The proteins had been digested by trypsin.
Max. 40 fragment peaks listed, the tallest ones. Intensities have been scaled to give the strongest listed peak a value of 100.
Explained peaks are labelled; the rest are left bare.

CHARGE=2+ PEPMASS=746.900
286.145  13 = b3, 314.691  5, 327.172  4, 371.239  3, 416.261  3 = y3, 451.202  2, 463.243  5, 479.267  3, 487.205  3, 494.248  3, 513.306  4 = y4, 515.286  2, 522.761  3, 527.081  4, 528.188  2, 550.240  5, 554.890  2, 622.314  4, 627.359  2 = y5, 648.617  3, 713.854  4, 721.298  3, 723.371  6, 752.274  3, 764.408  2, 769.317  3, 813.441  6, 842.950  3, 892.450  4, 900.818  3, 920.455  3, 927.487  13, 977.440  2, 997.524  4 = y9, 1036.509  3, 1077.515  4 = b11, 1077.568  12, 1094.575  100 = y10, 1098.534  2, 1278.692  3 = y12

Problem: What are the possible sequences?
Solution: VDAIPANGQNPIQR
Posterior probability: 99%
Next best: none

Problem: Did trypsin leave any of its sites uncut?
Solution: None.

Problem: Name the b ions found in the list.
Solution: b3 and b11.